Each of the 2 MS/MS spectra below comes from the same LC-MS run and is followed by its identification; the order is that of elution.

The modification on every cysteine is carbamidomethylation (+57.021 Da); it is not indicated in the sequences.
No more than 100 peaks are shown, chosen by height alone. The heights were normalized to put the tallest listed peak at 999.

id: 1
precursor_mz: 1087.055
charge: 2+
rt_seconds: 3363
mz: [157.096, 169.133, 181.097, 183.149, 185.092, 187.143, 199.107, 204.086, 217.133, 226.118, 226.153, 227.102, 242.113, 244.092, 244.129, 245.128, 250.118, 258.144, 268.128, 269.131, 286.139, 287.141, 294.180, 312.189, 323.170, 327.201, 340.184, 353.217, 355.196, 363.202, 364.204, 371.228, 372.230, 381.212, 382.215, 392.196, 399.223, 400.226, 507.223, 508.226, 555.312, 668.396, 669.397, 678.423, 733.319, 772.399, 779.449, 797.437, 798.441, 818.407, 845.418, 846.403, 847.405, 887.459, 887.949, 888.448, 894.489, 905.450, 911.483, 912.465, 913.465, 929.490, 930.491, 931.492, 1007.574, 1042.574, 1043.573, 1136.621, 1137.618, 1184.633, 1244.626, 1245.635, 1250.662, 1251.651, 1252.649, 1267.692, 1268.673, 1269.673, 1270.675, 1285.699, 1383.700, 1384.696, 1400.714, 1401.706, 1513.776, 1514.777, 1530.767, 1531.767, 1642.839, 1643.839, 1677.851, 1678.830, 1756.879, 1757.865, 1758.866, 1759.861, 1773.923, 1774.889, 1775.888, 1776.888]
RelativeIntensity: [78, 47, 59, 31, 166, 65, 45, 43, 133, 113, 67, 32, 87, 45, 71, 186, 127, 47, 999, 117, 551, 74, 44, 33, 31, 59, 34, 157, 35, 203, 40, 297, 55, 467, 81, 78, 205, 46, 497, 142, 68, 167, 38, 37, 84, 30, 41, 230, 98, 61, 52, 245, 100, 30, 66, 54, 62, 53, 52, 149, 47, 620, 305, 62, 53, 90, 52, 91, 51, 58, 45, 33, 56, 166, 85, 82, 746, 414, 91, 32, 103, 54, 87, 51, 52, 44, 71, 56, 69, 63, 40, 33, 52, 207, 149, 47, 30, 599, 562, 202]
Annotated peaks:
ion	m/z
y8	929.490
y9 +I	1042.574
y11 +PQ(deam)	1268.673
y12 +D	1383.700
y13 +F	1530.767
y14 +F	1677.851
y15 +P	1774.889
y15(2+)	887.949
b2 +SP	185.092
b3 +T	286.139
b4 +I	399.223
b11	1244.626
y2-H2O	244.092
y8-H2O	911.483
y8-NH3	912.465
y11-H2O	1250.662
y11-NH3	1251.651
y15-H2O	1756.879
y15-NH3	1757.865
b3-H2O	268.128
b4-H2O	381.212
b7-H2O	772.399
a2	157.096
a3	258.144
a4	371.228
internal PT-H2O	181.097
internal PT	199.107
internal PF-CO	217.133
internal PK	226.153
internal PQ(deam)	227.102
internal PF	245.128
internal PTI-H2O	294.180
internal PTI	312.189
internal PQ(deam)I	340.184
internal PFF	392.196
internal PFFD	507.223
internal PKLTD	555.312
internal PKLTDL	668.396
internal PFFDPQ(deam)	733.319
b3-H2O M+1	269.131
b3 M+1	287.141
a4 M+1	372.230
b4-H2O M+1	382.215
b4 M+1	400.226
internal PFFD M+1	508.226
internal PKLTDL M+1	669.397
y15(2+) M+1	888.448
y8-NH3 M+1	913.465
y8 M+1	930.491
y8 M+2	931.492
y9 M+1	1043.573
b11 M+1	1245.635
y11-NH3 M+1	1252.649
y11 M+1	1269.673
y11 M+2	1270.675
y12 M+1	1384.696
y13 M+1	1531.767
y15-NH3 M+1	1758.866
y15-NH3 M+2	1759.861
y15 M+1	1775.888
y15 M+2	1776.888
Assignment: SPTIPFFDPQ(deam)IPKLTDLEN (99%)

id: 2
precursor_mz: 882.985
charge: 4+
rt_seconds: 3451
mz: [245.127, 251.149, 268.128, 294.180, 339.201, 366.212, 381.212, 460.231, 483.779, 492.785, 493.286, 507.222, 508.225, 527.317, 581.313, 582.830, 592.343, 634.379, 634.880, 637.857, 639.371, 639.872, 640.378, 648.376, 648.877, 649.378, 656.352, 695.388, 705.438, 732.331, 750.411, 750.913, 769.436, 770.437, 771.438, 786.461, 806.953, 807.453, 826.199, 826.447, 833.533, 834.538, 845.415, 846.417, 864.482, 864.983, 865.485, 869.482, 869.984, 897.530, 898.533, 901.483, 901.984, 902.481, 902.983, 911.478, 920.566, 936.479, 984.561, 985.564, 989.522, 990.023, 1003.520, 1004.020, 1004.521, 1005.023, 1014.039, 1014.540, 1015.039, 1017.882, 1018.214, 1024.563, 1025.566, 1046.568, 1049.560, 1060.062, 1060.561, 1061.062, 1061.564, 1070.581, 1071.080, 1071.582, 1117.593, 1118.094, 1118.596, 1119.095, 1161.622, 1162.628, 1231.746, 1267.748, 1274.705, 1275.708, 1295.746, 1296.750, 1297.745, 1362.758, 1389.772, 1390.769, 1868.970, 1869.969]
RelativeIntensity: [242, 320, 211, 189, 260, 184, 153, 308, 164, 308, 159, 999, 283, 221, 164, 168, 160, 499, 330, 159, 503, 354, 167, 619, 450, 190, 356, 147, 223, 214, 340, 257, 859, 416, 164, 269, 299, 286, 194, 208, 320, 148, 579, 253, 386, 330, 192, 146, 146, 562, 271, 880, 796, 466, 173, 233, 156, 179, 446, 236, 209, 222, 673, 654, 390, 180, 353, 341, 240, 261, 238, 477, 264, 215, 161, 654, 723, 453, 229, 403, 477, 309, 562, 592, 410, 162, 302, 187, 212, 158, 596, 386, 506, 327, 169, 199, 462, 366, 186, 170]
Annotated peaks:
ion	m/z
y3 +HLP	366.212
y12	1389.772
y12(2+)	695.388
y15(2+) +PQI	864.482
y19(2+)	1117.593
b4	460.231
b6 +PV	656.352
b7 +L	769.436
b8 +K	897.530
b9 +S	984.561
b9(2+)	492.785
b12 +PTI	1295.746
b12(2+)	648.376
b16(2+)	901.483
b18(2+) +PQ	1014.039
b19(2+) +I	1070.581
y11-H2O	1274.705
y11-H2O(2+)	637.857
y14-H2O(2+)	806.953
y18-H2O(2+)	1060.062
b5-CH4SO	493.286
b7-CH4SO	705.438
b8-CH4SO	833.533
b9-CH4SO	920.566
b9-H2O(2+)	483.779
b11-H2O(2+)	582.830
b12-CH4SO	1231.746
b12-H2O(2+)	639.371
a12	1267.748
internal PF	245.127
internal LH	251.149
internal PQI	339.201
internal PFFD	507.222
internal PFFDPQ	732.331
internal PFFD M+1	508.225
b12-H2O(2+) M+1	639.872
b12-H2O(2+) M+2	640.378
b12(2+) M+1	648.877
b12(2+) M+2	649.378
b7 M+1	770.437
b7 M+2	771.438
y14-H2O(2+) M+1	807.453
b8-CH4SO M+1	834.538
y15(2+) M+1	864.983
y15(2+) M+2	865.485
b8 M+1	898.533
b16(2+) M+1	901.984
b16(2+) M+2	902.481
b16(2+) M+3	902.983
b9 M+1	985.564
b18(2+) M+1	1014.540
b18(2+) M+2	1015.039
y18-H2O(2+) M+1	1060.561
y18-H2O(2+) M+2	1061.062
y18-H2O(2+) M+3	1061.564
b19(2+) M+1	1071.080
b19(2+) M+2	1071.582
y19(2+) M+1	1118.094
y19(2+) M+2	1118.596
y19(2+) M+3	1119.095
y11-H2O M+1	1275.708
b12 M+1	1296.750
b12 M+2	1297.745
y12 M+1	1390.769
Assignment: GRVM(ox)PVLKSPTIPFFDPQIPKLTDLENLHLP (99%)

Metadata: The sample was sourced from Homo sapiens. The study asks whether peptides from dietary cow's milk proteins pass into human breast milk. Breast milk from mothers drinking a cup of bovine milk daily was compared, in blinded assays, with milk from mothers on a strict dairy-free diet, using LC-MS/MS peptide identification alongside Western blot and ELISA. Conditions of this sample: material: breast milk. How were the ions fragmented? By HCD.